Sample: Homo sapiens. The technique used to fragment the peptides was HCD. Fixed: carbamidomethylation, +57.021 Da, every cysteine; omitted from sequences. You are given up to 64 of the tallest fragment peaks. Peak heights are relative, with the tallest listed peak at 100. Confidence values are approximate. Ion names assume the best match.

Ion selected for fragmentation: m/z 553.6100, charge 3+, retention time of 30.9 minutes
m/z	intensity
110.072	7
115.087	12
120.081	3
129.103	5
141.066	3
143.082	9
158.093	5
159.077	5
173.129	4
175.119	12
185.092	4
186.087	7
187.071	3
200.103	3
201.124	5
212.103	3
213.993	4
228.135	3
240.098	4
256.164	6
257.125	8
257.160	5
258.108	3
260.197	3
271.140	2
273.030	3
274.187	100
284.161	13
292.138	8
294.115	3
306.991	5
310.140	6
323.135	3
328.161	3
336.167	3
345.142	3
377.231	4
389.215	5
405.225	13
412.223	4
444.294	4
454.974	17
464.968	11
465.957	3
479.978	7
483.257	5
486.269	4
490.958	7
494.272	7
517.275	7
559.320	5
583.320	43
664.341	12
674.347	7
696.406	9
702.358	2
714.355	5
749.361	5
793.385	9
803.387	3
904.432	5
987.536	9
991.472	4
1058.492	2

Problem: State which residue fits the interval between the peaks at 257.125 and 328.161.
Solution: Gap of 71.036 observed, consistent with residue mass 71.037 for alanine (A).

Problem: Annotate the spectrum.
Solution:
y1 +R: 175.119
y2 +V: 274.187
y3 +D: 389.215
y4 +P: 486.269
y5 +P: 583.320
y6 +L: 696.406
y9 +PGH: 987.536
y9^2: 494.272
b2 +AA: 143.082
b3 +N: 257.125
b4 +A: 328.161
y1-NH3: 158.093
y2-NH3: 257.160
b3-NH3: 240.098
b11-H2O: 1058.492
a2: 115.087
int(AN): 186.087
int(PGH): 292.138
int(PPD): 310.140
int(TQD): 345.142
int(PGHL): 405.225
H immonium: 110.072

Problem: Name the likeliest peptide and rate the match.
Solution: AANATQDPGHLPPDVR - very likely

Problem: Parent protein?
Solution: G-protein-signaling modulator 1 (GPSM1, Q86YR5), residues 167 to 182.

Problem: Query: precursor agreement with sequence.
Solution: We calculate m/z 553.6130, so the error is -5.5 ppm.